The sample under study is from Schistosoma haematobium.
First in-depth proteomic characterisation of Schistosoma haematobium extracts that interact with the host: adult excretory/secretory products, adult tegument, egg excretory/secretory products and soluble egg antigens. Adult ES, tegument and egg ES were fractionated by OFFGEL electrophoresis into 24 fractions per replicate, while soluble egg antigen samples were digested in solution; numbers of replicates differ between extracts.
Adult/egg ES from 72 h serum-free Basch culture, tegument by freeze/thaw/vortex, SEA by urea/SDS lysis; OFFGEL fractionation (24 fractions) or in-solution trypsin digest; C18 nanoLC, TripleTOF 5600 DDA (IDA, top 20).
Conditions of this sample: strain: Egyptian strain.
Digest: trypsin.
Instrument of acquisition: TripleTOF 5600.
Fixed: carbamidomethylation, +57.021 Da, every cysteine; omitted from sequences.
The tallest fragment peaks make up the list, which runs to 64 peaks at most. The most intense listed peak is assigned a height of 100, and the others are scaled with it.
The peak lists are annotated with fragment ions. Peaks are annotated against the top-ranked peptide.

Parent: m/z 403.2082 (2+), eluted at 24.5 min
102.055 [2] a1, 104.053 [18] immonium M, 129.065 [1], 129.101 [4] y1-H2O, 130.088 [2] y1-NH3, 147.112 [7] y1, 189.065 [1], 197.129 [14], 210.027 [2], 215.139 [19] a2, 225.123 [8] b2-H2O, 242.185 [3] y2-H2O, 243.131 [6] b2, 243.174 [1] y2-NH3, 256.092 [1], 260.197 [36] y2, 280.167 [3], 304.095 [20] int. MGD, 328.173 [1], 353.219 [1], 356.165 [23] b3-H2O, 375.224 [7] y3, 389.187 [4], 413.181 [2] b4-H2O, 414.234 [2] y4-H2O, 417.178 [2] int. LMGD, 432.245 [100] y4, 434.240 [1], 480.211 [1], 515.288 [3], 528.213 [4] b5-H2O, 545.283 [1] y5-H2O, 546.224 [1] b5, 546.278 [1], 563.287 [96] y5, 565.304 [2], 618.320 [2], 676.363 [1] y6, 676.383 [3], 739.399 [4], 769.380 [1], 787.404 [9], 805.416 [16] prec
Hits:
1) ELMGDLK - 99%
Modified residues: none
Molecular formula: C34H60N8O12S
Precursor error: -4.1 ppm
Backbone bonds with an ion: 6 of 6
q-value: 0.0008
Order not fixed by the main ion series: none